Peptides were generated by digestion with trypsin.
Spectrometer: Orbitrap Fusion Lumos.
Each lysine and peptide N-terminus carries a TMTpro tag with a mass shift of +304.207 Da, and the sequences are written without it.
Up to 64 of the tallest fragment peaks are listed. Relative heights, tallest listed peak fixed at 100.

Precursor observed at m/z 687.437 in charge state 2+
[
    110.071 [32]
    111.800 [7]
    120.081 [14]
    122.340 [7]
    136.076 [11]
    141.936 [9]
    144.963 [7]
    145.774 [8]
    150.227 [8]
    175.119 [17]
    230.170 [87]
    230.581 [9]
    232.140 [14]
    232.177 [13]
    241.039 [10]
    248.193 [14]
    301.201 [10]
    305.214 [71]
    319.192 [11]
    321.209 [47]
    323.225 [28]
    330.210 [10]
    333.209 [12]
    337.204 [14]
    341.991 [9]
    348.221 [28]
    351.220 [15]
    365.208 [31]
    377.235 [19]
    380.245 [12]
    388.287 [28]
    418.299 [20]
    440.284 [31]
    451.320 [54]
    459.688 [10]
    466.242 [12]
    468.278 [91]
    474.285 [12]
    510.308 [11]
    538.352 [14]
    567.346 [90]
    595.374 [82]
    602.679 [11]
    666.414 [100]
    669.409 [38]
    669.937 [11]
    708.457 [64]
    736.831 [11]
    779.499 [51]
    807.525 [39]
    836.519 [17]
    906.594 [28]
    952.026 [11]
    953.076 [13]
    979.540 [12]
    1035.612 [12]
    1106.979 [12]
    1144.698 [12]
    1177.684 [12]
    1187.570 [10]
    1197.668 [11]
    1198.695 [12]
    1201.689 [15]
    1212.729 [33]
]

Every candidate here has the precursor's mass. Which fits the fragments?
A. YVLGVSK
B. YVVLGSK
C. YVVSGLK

Choice B, YVVLGSK. Ion matches (b and y): 7 for A, 11 for B and 7 for C.

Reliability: 0.99
Peak assignments: 451.320 y1, 538.352 y2, 595.374 y3, 708.457 y4, 807.525 y5, 906.594 y6, 468.278 b1, 567.346 b2, 666.414 b3, 779.499 b4, 836.519 b5, 440.284 a1, 136.076 Imm-Y, 305.214 whole tag